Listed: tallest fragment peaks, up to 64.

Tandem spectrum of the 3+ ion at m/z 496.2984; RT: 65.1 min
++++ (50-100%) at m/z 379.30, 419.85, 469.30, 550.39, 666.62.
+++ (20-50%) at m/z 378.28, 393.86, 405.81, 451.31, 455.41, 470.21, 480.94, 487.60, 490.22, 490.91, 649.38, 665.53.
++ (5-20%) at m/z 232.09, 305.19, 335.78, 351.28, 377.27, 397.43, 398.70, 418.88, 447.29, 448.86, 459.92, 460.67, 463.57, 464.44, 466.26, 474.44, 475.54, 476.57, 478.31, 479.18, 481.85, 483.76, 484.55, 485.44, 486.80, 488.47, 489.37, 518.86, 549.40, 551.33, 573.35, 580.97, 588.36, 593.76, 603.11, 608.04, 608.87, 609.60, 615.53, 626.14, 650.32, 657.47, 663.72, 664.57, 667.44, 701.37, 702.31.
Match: [TMTpro]-MHQHVVK[TMTpro]
Reliability: probable
Runners-up: none
Formula: C54[13C]14H113N15[15N]4O15S; Precursor mass error: -0.1 ppm; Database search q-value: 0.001; Taxon: Homo sapiens; Residues the ladder does not order: M1-H2
Marked peaks: 469.30 is b5^2; 550.39 is y2; 419.85 is b4^2; 490.22 is prec-18^3; 393.86 is y4^2; 649.38 is y3; 451.31 is y1; 551.33 is y2+i; 701.37 is b3; 518.86 is b6^2; 573.35 is b2; 650.32 is y3+i

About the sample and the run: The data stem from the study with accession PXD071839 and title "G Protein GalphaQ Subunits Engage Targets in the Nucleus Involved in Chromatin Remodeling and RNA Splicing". The sample under study is from Homo sapiens. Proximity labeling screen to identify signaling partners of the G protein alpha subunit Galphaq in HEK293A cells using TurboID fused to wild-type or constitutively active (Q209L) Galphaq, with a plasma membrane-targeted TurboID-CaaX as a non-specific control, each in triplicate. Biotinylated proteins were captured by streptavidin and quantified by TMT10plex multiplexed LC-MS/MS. Sample details: strain: HEK293A; material: cells; extract: streptavidin pulldown of biotinylated proteins; multiplexed conditions: Galphaq(Q209L)-TurboID, Galphaq(wild type)-TurboID, TurboID-CaaX control. The peptides come from proteins digested with trypsin. Instrument and fragmentation method: Orbitrap Fusion, CID. Low-resolution MS/MS; allow 0.5 m/z on fragment masses.